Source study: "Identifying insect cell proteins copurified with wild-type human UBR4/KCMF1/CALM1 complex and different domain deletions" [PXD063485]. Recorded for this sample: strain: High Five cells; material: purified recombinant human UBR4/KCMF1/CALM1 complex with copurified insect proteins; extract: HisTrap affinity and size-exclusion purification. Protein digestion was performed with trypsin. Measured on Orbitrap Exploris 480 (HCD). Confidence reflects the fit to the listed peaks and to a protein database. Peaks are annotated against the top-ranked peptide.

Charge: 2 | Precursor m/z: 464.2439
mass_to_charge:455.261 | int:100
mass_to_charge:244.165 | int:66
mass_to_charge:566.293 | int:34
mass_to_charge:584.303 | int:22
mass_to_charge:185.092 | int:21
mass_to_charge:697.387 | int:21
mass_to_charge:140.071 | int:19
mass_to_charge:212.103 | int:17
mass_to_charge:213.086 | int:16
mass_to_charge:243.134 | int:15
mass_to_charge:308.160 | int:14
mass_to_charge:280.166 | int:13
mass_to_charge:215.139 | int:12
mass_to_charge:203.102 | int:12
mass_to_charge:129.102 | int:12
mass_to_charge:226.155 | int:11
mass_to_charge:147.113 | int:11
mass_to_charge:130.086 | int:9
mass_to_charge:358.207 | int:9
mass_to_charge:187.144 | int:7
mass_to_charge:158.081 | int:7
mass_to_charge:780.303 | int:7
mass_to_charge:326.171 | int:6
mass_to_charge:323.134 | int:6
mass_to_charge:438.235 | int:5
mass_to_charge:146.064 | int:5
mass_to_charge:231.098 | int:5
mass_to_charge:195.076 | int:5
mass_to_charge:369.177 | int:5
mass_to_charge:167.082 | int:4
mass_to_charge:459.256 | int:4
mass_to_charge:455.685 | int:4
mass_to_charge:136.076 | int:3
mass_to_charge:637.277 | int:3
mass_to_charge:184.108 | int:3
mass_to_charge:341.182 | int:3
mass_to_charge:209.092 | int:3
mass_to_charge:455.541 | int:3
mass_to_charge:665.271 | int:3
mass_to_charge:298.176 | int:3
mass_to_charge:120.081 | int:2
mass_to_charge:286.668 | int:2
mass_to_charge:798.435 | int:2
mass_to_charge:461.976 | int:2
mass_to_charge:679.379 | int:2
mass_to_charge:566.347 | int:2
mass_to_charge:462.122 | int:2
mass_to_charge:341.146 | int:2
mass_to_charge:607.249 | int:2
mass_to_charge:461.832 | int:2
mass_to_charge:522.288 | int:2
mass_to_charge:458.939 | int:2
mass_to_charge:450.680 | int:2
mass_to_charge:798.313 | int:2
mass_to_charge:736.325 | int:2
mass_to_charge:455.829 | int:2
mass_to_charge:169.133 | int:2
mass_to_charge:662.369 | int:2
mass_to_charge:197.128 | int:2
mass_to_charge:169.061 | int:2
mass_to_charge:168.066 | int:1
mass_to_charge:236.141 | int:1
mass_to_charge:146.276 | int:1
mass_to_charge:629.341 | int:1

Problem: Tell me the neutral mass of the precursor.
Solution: Mass (neutral) 926.473 Da, computed as (m/z − 1.00728) × 2.

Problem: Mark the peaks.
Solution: 147.113 y1+ +K, 244.165 y2+ +P, 358.207 y3+ +N, 455.261 y4+ +P, 584.303 y5+ +E, 697.387 y6+ +L, 798.435 y7+ +T, 231.098 b2+ +ET, 129.102 y1-H2O+, 130.086 y1-NH3+, 226.155 y2-H2O+, 341.182 y3-NH3+, 438.235 y4-NH3+, 566.293 y5-H2O+, 679.379 y6-H2O+, 213.086 b2-H2O+, 326.171 b3-H2O+, 203.102 a2+, 184.108 int PN-CO, 187.144 int TL-CO, 197.128 int TL-H2O, 212.103 int PN, 215.139 int TL, 243.134 int LE, 323.134 int EPN-H2O, 341.146 int EPN

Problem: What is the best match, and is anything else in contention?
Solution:
#1 ETLEPNPK, confident, 99%

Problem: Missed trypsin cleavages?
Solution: The peptide contains none.

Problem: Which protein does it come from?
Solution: LOW QUALITY PROTEIN: nuclear pore complex protein Nup205 (LOC113493667, A0A7E5VGK5), residues 1496 to 1503.

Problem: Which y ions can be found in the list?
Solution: y1, y2, y3, y4, y5, y6 and y7.